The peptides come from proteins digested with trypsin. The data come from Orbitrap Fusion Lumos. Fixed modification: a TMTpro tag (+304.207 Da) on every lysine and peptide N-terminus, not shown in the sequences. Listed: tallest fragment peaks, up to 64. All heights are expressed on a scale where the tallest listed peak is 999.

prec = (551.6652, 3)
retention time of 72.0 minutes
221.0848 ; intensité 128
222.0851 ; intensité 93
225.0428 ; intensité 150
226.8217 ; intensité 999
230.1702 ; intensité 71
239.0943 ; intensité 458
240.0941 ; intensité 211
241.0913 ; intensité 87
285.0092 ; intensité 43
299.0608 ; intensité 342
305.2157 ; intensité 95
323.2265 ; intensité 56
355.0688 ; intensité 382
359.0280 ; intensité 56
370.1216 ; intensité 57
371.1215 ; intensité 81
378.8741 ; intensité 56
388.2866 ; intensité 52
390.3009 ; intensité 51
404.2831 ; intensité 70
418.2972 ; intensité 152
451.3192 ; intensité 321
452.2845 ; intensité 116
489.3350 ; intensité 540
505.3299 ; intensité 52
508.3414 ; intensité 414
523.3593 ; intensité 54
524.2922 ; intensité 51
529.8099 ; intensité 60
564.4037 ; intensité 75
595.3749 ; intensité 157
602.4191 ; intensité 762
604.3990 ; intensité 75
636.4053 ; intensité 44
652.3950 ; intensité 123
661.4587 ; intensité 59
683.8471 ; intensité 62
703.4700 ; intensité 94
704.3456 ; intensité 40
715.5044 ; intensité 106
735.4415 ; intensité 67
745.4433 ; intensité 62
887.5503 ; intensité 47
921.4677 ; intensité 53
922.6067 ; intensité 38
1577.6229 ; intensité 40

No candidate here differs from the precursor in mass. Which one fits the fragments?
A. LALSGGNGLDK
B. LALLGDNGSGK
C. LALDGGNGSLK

Chosen: B (LALLGDNGSGK). The number of matched b and y ions is 4 for A, 9 for B and 5 for C.

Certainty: high
Explained peaks: [(305.2157, "intact tag"), (390.3009, "a1+"), (418.2972, "b1+"), (451.3192, "y1+"), (489.3350, "b2+"), (508.3414, "y2+"), (595.3749, "y3+"), (602.4191, "b3+"), (652.3950, "y4+"), (715.5044, "b4+"), (887.5503, "b6+")]